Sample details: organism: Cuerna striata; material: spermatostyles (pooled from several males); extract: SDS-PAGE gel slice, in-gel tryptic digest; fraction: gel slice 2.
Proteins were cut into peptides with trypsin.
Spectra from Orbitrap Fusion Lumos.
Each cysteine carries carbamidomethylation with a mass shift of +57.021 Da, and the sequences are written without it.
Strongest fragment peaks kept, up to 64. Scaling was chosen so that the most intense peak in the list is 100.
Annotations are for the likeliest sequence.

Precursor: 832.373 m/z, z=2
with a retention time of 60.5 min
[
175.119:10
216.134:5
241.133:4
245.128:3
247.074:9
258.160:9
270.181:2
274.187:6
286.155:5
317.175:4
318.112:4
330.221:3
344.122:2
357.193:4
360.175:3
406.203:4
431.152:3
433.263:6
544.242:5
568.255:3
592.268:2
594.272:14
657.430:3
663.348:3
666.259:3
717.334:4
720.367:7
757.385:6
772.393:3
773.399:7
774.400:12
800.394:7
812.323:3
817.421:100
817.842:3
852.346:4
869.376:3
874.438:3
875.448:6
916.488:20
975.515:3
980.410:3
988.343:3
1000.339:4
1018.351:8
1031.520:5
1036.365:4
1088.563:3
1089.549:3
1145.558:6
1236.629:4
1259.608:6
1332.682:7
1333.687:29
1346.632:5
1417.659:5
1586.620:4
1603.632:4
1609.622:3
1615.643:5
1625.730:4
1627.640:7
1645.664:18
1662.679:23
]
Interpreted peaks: 175.119 -> y1, 247.074 -> b2, 274.187 -> y2, 318.112 -> b3, 344.122 -> internal NND, 431.152 -> internal SNND, 544.242 -> internal PGPYE, 663.348 -> y5, 720.367 -> y6, 800.394 -> y7-NH3, 817.421 -> y7, 916.488 -> y8, 1031.520 -> y9, 1145.558 -> y10, 1259.608 -> y11, 1346.632 -> y12, 1417.659 -> y13
Sequence: MDASNNDVPGPYEVR (prob. 99%)
Mods: none
Molecular formula: C69H106N20O26S
Calculated monoisotopic mass: 1662.7308 Da
Measured neutral mass: 1662.731 Da
Order taken from the database: M1-D2, P11-E13